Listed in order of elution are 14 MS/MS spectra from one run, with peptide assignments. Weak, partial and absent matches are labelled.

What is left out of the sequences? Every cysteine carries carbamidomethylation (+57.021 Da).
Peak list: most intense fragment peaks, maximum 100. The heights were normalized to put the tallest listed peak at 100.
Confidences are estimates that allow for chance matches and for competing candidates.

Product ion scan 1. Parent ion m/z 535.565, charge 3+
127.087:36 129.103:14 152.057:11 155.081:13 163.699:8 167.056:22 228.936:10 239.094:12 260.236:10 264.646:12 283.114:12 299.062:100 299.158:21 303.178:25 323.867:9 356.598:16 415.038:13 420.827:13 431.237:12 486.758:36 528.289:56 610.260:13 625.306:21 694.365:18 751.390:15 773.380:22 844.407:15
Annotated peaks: [(127.09, "a2+"), (155.08, "b2+"), (264.65, "y5++"), (299.16, "y6-H3PO4++"), (303.18, "y3+"), (431.24, "y4+"), (528.29, "y5+"), (610.26, "b8-H2O+"), (694.37, "y7-H3PO4+"), (751.39, "y8-H3PO4+")]
Likeliest peptide: GPGGSQGSQGPS[Phospho]PQGAR
Probability correct: 90%
Next best: none close
Modifications: phosphorylation on S12
Intensity explained: 39%
Cleavages seen: 4 of 16
Observed mass: 1603.673 Da
Residues whose order the peaks leave open: G1-P2, G3-S12, G15-R17

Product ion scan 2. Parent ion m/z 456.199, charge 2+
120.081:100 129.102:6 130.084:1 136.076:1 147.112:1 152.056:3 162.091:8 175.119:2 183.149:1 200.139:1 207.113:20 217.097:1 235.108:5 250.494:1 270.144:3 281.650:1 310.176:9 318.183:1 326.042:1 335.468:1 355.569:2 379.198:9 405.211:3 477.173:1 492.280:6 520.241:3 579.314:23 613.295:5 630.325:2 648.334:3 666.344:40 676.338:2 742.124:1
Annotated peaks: [(120.08, "Imm-F"), (129.10, "y1-H2O+"), (130.08, "y1-NH3+"), (136.08, "Imm-Y"), (147.11, "y1+"), (207.11, "a2+"), (217.10, "b2-H2O+"), (235.11, "b2+"), (310.18, "y2+"), (379.20, "y3-H3PO4+"), (477.17, "y3+"), (492.28, "y4-H3PO4+"), (579.31, "y5-H3PO4+"), (666.34, "y6-H3PO4+")]
Likeliest peptide: FSSLS[Phospho]YK
Probability correct: 99%
Next best: none close
Modifications: phosphorylation on S5
Intensity explained: 84%
Cleavages seen: 4 of 6
Observed mass: 910.383 Da
Residues whose order the peaks leave open: F1-S2, S3-L4

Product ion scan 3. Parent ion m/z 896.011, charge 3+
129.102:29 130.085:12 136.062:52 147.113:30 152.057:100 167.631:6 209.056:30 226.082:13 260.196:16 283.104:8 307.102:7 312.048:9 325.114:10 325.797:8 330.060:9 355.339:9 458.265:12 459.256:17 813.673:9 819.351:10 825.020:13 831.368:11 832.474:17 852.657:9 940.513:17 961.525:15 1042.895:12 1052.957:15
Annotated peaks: [(129.10, "y1-H2O+"), (130.09, "y1-NH3+"), (147.11, "y1+"), (209.06, "b2-NH3+"), (226.08, "b2+"), (260.20, "y2+"), (283.10, "b3+"), (832.47, "y7+"), (961.53, "y8+")]
Likeliest peptide: [Gln->pyro-Glu]-QNGS[Phospho]NDSDRYS[Phospho]DNEEDSKIELK
Probability correct: 20%
Next best: [Gln->pyro-Glu]-QNGS[Phospho]NDS[Phospho]DRYSDNEEDSKIELK, 20%; [Gln->pyro-Glu]-QNGSNDS[Phospho]DRYS[Phospho]DNEEDSKIELK, 20%; [Gln->pyro-Glu]-QNGSNDSDRY[Phospho]S[Phospho]DNEEDSKIELK, 10%
Observed mass: 2685.011 Da

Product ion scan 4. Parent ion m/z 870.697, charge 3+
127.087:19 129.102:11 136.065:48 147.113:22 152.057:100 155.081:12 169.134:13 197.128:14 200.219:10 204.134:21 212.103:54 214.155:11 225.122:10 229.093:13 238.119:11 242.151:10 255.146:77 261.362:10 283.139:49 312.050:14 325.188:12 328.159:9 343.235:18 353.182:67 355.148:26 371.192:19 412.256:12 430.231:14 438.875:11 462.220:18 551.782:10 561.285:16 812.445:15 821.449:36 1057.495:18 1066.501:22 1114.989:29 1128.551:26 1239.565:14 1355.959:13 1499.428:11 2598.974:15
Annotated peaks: [(127.09, "a2+"), (129.10, "y1-H2O+"), (147.11, "y1+"), (155.08, "b2+"), (204.13, "y2+"), (212.10, "b3+"), (242.15, "internal-GLA"), (255.15, "a4+"), (283.14, "b4+"), (353.18, "internal-LQE-H2O"), (371.19, "internal-LQE"), (462.22, "y4+"), (561.29, "y5+")]
Likeliest peptide: GPGAPGLAHLQES[Phospho]QAGS[Phospho]DTDVEEGK
Probability correct: 50%
Next best: GPGAPGLAHLQESQAGS[Phospho]DT[Phospho]DVEEGK, 25%; GPGAPGLAHLQES[Phospho]QAGSDT[Phospho]DVEEGK, 15%
Observed mass: 2609.069 Da

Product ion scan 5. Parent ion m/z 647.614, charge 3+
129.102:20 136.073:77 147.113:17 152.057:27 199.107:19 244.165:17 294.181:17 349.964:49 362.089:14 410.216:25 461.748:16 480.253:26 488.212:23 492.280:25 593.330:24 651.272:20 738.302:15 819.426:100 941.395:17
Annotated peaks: [(129.10, "y1-H2O+"), (147.11, "y1+"), (199.11, "internal-TP"), (294.18, "y2+"), (410.22, "y7++"), (488.21, "b4-H3PO4+"), (492.28, "y4+"), (593.33, "y5+"), (651.27, "b5-H3PO4+"), (738.30, "b6-H3PO4+"), (819.43, "y7+")]
Likeliest peptide: RMS[Phospho]MYSQGTPETPTFK
Probability correct: 95%
Next best: none close
Modifications: phosphorylation on S3
Intensity explained: 56%
Cleavages seen: 5 of 15
Observed mass: 1939.820 Da
Residues whose order the peaks leave open: R1-T9, P10-E11, P13-T14

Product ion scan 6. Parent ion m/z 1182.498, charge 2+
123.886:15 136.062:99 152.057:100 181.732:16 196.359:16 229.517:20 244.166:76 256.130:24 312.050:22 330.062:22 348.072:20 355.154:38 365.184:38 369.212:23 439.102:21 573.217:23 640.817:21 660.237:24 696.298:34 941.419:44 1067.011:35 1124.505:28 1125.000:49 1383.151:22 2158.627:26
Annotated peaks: [(244.17, "y2+"), (256.13, "internal-PAS"), (369.21, "b4+"), (573.22, "internal-PSGSED"), (696.30, "y6+"), (941.42, "b10+")]
Likeliest peptide: LPASPSGSEDLSSVSSS[Phospho]PTSS[Phospho]PK
Probability correct: 15%
Next best: LPASPSGSEDLS[Phospho]SVSSSPTSS[Phospho]PK, 10%; LPASPSGSEDLSS[Phospho]VSSSPTSS[Phospho]PK, 10%; LPASPSGSEDLSSVS[Phospho]SSPTSS[Phospho]PK, 10%
Observed mass: 2362.981 Da

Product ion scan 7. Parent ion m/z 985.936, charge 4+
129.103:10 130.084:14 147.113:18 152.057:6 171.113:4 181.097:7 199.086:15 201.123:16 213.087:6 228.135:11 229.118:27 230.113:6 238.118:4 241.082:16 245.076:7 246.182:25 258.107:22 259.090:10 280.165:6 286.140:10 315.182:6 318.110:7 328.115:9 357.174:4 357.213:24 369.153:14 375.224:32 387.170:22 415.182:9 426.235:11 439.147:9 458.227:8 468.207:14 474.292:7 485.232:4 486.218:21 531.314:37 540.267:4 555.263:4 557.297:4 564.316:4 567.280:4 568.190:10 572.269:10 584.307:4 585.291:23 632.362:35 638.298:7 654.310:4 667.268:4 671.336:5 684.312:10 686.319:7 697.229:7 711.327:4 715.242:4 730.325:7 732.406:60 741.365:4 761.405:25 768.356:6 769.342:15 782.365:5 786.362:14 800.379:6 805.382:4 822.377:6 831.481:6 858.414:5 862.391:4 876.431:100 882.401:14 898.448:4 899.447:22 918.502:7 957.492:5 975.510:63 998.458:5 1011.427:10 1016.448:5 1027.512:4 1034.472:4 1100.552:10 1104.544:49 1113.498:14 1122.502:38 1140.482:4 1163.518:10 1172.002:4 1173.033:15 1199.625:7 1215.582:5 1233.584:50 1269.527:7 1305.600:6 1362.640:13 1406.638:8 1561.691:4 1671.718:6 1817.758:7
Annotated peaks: [(129.10, "y1-H2O+"), (130.08, "y1-NH3+"), (147.11, "y1+"), (171.11, "internal-AV"), (201.12, "internal-TV"), (228.14, "b2+"), (229.12, "internal-EV"), (230.11, "internal-TQ"), (245.08, "internal-DE"), (246.18, "y2+"), (258.11, "internal-QE"), (286.14, "internal-GVE"), (357.17, "internal-VQE"), (357.21, "y3-H2O+"), (375.22, "y3+"), (426.24, "internal-PTVQ"), (458.23, "internal-TVQE"), (468.21, "b5-NH3+"), (474.29, "y4+"), (485.23, "b5+"), (486.22, "internal-VQEE"), (531.31, "y5+"), (567.28, "b6-NH3+"), (584.31, "b6+"), (632.36, "y6+"), (654.31, "b7-NH3+"), (671.34, "b7+"), (761.41, "y7+"), (768.36, "b8-NH3+"), (858.41, "y8-H2O+"), (876.43, "y8+"), (957.49, "y9-H2O+"), (975.51, "y9+"), (1104.54, "y10+"), (1122.50, "y20-H3PO4++"), (1173.03, "y21-H3PO4++"), (1215.58, "y11-H2O+"), (1233.58, "y11+"), (1362.64, "y12+")]
Likeliest peptide: VQGEAVSNIQENTQTPTVQEES[Phospho]EEEEVDETGVEVK
Probability correct: 50%
Next best: VQGEAVSNIQENTQTPT[Phospho]VQEESEEEEVDETGVEVK, 40%; VQGEAVSNIQENTQT[Phospho]PTVQEESEEEEVDETGVEVK, 5%
Observed mass: 3939.715 Da

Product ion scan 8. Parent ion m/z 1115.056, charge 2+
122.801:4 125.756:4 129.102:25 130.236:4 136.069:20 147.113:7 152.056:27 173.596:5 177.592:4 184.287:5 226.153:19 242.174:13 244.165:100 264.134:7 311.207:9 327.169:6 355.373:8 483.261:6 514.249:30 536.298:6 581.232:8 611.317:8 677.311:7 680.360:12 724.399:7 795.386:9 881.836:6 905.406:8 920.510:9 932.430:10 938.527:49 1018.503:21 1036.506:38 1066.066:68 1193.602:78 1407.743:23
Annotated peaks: [(129.10, "y1-H2O+"), (147.11, "y1+"), (226.15, "y2-H2O+"), (244.17, "y2+"), (311.21, "b3-H3PO4+"), (514.25, "internal-PTTVD"), (581.23, "b5+"), (611.32, "b6-H3PO4+"), (677.31, "internal-PTTVDY"), (680.36, "y6+"), (724.40, "b7-H3PO4+"), (795.39, "y7+"), (905.41, "b8-H2O+"), (938.53, "b9-H3PO4+"), (1018.50, "b9-H2O+"), (1036.51, "b9+"), (1066.07, "p-H3PO4++"), (1193.60, "y11+"), (1407.74, "y13+")]
Likeliest peptide: KLS[Phospho]GDQITLPTTVDYSSVPK
Probability correct: 90%
Next best: none close
Modifications: phosphorylation on S3
Intensity explained: 79%
Cleavages seen: 7 of 19
Observed mass: 2228.097 Da
Residues whose order the peaks leave open: K1-D5, Q6-I7, T8-L9, P10-V13, Y15-V18

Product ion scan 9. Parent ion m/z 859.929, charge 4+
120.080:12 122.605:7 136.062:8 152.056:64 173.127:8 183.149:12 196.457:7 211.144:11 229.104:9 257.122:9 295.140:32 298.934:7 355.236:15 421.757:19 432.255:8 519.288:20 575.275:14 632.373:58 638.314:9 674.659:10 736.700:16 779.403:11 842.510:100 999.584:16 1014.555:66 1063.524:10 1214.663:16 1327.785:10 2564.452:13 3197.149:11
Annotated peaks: [(183.15, "internal-PL-CO"), (211.14, "internal-PL"), (421.76, "y8++"), (432.26, "y4+"), (519.29, "y5+"), (575.28, "b12-H3PO4++"), (632.37, "y6+"), (842.51, "y8+"), (1014.56, "y10+"), (1214.66, "y12+")]
Likeliest peptide: S[Phospho]PGCRPLPSAGSPTPTTHEIVTVGDPLLSSGLR
Probability correct: 40%
Next best: SPGCRPLPSAGS[Phospho]PTPTTHEIVTVGDPLLSSGLR, 10%
Observed mass: 3435.687 Da

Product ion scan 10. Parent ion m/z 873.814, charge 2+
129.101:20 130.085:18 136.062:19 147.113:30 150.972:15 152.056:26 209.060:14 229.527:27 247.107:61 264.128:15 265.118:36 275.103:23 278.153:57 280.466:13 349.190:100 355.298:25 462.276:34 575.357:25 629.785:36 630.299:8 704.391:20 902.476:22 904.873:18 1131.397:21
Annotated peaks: [(129.10, "y1-H2O+"), (130.09, "y1-NH3+"), (147.11, "y1+"), (265.12, "a2+"), (275.10, "b2-H2O+"), (278.15, "y2+"), (349.19, "y3+"), (462.28, "y4+"), (575.36, "y5+")]
Likeliest peptide: EYDS[Phospho]GDT[Phospho]DEIIAMK
Probability correct: 95%
Next best: none close
Modifications: phosphorylation on S4 and phosphorylation on T7
Intensity explained: 50%
Cleavages seen: 5 of 13
Observed mass: 1745.613 Da
Residues whose order the peaks leave open: E1-E9

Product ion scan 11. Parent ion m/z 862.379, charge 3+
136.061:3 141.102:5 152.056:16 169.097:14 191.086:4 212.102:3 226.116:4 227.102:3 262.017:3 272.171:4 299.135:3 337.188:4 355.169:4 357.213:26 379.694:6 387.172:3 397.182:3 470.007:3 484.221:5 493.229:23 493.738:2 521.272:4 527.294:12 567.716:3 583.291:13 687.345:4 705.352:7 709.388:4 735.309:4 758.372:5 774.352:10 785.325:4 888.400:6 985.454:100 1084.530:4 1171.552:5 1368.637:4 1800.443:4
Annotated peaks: [(141.10, "internal-PA-CO"), (169.10, "internal-PA"), (191.09, "a2+"), (212.10, "internal-PN"), (272.17, "y2+"), (299.14, "internal-PNS"), (387.17, "b4-H3PO4+"), (484.22, "b5-H3PO4+"), (493.23, "y9++"), (527.29, "y5+"), (583.29, "b6-H3PO4+"), (774.35, "y7+"), (888.40, "y8+"), (985.45, "y9+"), (1084.53, "y10+"), (1171.55, "y11+")]
Likeliest peptide: SMVS[Phospho]PVPS[Phospho]PTGTISVPNSCPASPR
Probability correct: 50%
Next best: S[Phospho]MVSPVPS[Phospho]PTGTISVPNSCPASPR, 15%; SMVS[Phospho]PVPSPTGT[Phospho]ISVPNSCPASPR, 10%; SMVS[Phospho]PVPSPT[Phospho]GTISVPNSCPASPR, 5%
Observed mass: 2584.115 Da

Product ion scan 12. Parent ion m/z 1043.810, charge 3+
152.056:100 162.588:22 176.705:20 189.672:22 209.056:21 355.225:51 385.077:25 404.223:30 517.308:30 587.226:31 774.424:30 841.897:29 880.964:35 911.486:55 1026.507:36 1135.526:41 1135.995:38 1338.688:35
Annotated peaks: [(404.22, "y3+"), (517.31, "y4+"), (587.23, "b6-H2O+"), (774.42, "y6+"), (841.90, "y13++"), (911.49, "y7+"), (1026.51, "y8+"), (1135.53, "y19++"), (1338.69, "y11+")]
Likeliest peptide: ETDTSALAAGSSQEVTY[Phospho]AQLDHWALTQR
Probability correct: 30%
Next best: ETDTSALAAGSSQEVT[Phospho]YAQLDHWALTQR, 20%; ETDTSALAAGSS[Phospho]QEVTYAQLDHWALTQR, 15%; ETDTSALAAGS[Phospho]SQEVTYAQLDHWALTQR, 10%
Observed mass: 3128.408 Da

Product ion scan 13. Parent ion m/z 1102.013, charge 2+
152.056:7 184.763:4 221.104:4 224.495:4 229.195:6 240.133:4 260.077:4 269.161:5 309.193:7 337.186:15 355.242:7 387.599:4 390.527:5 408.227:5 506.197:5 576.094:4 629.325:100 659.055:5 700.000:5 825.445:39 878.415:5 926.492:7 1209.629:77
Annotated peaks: [(337.19, "b4-H3PO4+"), (408.23, "b5-H3PO4+"), (506.20, "b5+"), (629.33, "y6+"), (825.45, "y8+"), (926.49, "y9+"), (1209.63, "y11+")]
Likeliest peptide: APS[Phospho]VASSWQPWTPVPQAGEK
Probability correct: 70%
Next best: APSVASS[Phospho]WQPWTPVPQAGEK, 10%; APSVAS[Phospho]SWQPWTPVPQAGEK, 5%
Observed mass: 2202.011 Da

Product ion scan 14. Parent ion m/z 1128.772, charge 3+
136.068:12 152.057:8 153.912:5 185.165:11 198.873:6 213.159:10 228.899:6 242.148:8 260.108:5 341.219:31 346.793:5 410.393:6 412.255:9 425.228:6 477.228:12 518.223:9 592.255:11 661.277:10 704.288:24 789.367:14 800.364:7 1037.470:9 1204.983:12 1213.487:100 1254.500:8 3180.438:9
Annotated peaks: [(185.17, "a2+"), (213.16, "b2+"), (260.11, "internal-AMG"), (341.22, "b3+"), (412.26, "b4+"), (477.23, "y4+"), (518.22, "internal-PTGFD"), (592.26, "y5+"), (661.28, "y6-H3PO4+"), (789.37, "y7-H3PO4+")]
Likeliest peptide: VLQAMGYPTGFDADIECMSS[Phospho]DEKS[Phospho]DNESK
Probability correct: 25%
Next best: VLQAMGYPTGFDADIECMS[Phospho]SDEKS[Phospho]DNESK, 25%; VLQAMGY[Phospho]PTGFDADIECMSSDEKS[Phospho]DNESK, 20%; VLQAMGYPT[Phospho]GFDADIECMSSDEKS[Phospho]DNESK, 15%
Observed mass: 3383.294 Da

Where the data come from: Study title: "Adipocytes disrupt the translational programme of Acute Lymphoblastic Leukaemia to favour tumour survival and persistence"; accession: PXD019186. The sample material stems from Homo sapiens. Peptides were generated by digestion with trypsin. Data were collected on Q Exactive.